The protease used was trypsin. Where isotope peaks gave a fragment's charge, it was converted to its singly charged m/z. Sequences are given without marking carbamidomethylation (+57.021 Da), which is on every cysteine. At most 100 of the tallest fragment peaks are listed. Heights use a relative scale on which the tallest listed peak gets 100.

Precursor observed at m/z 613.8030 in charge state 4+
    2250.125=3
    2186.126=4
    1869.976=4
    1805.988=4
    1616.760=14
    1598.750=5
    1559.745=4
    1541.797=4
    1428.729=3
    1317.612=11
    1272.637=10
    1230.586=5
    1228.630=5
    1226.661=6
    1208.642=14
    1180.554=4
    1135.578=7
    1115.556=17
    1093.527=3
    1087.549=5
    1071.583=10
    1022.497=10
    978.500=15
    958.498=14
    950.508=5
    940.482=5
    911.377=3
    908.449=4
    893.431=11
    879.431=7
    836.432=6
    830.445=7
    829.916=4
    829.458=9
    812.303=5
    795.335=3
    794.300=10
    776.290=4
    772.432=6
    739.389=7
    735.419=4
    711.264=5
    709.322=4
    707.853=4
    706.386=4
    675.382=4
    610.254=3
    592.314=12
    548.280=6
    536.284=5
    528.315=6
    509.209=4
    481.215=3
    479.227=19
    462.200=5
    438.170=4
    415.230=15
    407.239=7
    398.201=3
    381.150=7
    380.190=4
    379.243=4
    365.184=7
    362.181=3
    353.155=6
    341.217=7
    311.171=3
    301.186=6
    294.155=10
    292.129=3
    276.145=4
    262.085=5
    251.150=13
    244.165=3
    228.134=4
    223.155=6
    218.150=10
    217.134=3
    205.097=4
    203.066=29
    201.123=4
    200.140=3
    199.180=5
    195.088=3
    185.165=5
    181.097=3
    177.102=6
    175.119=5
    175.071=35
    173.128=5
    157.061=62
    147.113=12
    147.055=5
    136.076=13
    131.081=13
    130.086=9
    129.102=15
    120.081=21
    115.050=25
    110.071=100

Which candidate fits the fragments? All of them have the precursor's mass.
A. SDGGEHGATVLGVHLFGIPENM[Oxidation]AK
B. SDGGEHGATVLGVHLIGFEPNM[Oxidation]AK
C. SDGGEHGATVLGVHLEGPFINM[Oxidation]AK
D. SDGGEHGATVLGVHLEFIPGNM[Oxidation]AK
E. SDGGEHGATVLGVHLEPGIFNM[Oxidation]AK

It is C, SDGGEHGATVLGVHLEGPFINM[Oxidation]AK. Totals of matched b and y ions: 17 for A, 17 for B, 21 for C, 18 for D and 19 for E.

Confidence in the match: very strong
Interpreted peaks: imm. H = 110.071, int. GG = 115.050, imm. F = 120.081, y1-H2O = 129.102, y1-NH3 = 130.086, y1 = 147.113, a2 = 175.071, int. HG = 195.088, y2-H2O = 200.140, y2-NH3 = 201.123, b2 = 203.066, y2 = 218.150, int. HL-CO = 223.155, int. IN = 228.134, int. HL = 251.150, int. NM[Oxidation] = 262.085, int. GVH = 294.155, y3-CH4SO = 301.186, int. HLE-H2O = 362.181, y3 = 365.184, int. HLE = 380.190, int. GGEH = 381.150, int. LGVH = 407.239, y4-CH4SO = 415.230, y4-NH3 = 462.200, y4 = 479.227, y5-CH4SO = 528.315, y5 = 592.314, y6-CH4SO = 675.382, b8 = 711.264, y6 = 739.389, y7-CH4SO = 772.432, b9-H2O = 794.300, y8-CH4SO = 829.458, y7 = 836.432, b10 = 911.377, y9-CH4SO = 958.498, y9 = 1022.497, y10-CH4SO = 1071.583, y10 = 1135.578, b13 = 1180.554, y11-CH4SO = 1208.642, y11 = 1272.637, b14 = 1317.612, y13 = 1428.729, y14 = 1541.797, b16 = 1559.745, b17-H2O = 1598.750, b17 = 1616.760, y18-CH4SO = 1805.988, y18 = 1869.976, y22-CH4SO = 2186.126, y22 = 2250.125